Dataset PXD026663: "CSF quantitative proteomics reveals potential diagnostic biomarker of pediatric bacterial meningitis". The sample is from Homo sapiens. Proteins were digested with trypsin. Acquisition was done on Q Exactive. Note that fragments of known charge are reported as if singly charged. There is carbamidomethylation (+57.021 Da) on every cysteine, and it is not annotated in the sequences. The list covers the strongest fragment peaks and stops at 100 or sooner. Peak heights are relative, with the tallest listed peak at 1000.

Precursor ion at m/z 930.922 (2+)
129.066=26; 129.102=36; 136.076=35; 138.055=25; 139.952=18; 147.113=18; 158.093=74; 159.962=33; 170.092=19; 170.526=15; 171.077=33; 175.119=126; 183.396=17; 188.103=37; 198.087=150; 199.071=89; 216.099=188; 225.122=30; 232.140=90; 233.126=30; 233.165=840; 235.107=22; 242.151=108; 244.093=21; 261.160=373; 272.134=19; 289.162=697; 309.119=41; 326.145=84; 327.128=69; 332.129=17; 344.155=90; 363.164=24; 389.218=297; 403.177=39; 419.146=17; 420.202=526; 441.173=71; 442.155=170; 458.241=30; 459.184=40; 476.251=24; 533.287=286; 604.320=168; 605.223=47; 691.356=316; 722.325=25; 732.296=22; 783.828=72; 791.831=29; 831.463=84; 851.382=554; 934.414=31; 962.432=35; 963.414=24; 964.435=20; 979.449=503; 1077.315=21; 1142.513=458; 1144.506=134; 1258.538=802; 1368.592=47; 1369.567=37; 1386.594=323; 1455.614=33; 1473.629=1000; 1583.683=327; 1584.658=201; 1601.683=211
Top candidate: FIQSQDYQCSALMGGR (prob. 0.99)
Monoisotopic mass: 1859.8295 Da; Intensity explained: 58%; Cleavages seen: 12 of 15; Species: Homo sapiens; Observed mass: 1859.829 Da; Order not fixed by the main ion series: F1-I2, Q5-D6, S10-A11
Fragment ions: 233.165 a2+; 289.162 y3+; 851.382 y8+; 420.202 y4+; 979.449 y9+; 1142.513 y10+; 261.160 b2+; 691.356 y7+; 389.218 b3+; 533.287 y5+; 216.099 internal QS; 198.087 internal QS-H2O; 175.119 y1+; 242.151 internal IQ; 344.155 internal QSQ; 232.140 y2+; 326.145 internal QSQ-H2O; 158.093 y1-NH3+; 459.184 internal QSQD; 403.177 y4-NH3+; 188.103 internal QS-CO; 136.076 immonium Y; 962.432 y9-NH3+; 1455.614 y13-NH3+; 458.241 b4-H2O+; 791.831 y14-H2O++; 476.251 b4+; 244.093 internal QD; 272.134 y3-NH3+